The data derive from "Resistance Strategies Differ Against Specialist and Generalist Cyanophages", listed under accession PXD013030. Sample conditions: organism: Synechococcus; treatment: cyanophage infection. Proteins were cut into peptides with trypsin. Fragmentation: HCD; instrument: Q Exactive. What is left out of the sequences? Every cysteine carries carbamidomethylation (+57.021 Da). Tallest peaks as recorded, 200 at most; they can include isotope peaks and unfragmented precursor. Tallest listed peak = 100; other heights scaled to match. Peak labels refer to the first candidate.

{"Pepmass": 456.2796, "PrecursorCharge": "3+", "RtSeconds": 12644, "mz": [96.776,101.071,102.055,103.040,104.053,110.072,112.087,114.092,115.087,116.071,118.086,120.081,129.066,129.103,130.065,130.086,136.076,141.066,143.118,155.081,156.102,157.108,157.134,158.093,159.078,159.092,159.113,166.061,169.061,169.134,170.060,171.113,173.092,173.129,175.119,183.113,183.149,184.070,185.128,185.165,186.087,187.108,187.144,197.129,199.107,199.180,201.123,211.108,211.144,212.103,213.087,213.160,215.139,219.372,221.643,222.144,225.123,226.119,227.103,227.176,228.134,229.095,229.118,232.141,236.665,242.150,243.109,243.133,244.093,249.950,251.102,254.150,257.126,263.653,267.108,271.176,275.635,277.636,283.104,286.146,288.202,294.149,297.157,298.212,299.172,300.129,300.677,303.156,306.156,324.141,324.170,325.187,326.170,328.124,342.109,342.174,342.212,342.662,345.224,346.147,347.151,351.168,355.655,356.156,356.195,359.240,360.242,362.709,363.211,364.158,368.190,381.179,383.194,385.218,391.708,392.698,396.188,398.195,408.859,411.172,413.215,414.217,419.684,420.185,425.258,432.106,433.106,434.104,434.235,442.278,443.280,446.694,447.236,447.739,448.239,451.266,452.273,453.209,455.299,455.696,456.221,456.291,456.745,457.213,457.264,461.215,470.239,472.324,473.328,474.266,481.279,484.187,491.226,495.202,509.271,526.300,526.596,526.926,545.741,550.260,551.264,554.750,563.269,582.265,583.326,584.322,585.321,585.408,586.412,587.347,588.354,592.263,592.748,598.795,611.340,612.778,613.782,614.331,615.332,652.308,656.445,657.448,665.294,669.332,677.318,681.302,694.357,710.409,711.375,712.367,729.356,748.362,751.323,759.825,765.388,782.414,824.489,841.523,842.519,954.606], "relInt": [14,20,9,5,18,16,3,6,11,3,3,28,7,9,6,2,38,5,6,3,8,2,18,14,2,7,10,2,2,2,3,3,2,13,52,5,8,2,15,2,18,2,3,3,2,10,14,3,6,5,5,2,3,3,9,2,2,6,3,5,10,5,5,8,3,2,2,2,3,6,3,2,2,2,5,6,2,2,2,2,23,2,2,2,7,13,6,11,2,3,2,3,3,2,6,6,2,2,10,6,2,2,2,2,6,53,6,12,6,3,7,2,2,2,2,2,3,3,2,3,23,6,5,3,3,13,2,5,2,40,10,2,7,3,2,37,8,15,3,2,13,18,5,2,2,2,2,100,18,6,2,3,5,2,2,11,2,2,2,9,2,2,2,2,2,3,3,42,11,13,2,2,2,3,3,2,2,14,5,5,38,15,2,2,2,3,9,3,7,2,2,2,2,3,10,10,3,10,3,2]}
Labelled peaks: 101.071 -> imm. Q, 112.087 -> imm. R-17, 157.108 -> y1-18, 158.093 -> y1-17, 175.119 -> y1, 211.108 -> b2-17, 228.134 -> b2, 236.665 -> y4^2, 242.150 -> internal ALG, 257.126 -> internal GQA, 271.176 -> y2-17, 288.202 -> y2, 298.212 -> internal ALL, 299.172 -> internal NAL, 300.129 -> internal NNA, 342.174 -> b3, 342.212 -> y3-17, 356.195 -> internal NALG, 359.240 -> y3, 360.242 -> y3 isotope, 385.218 -> a4, 396.188 -> b4-17, 413.215 -> b4, 414.217 -> b4 isotope, 472.324 -> y4, 473.328 -> y4 isotope, 509.271 -> b5-17, 526.300 -> b5, 585.408 -> y5, 586.412 -> y5 isotope, 656.445 -> y6, 657.448 -> y6 isotope, 694.357 -> b7-17, 711.375 -> b7, 765.388 -> b8-17, 782.414 -> b8, 841.523 -> y8, 842.519 -> y8 isotope, 954.606 -> y9
Top hit: INNALGQALLALR
Reliability: medium
Alternative assignments: INNALGQALLAIR (very low)
Leucine and isoleucine cannot be told apart here.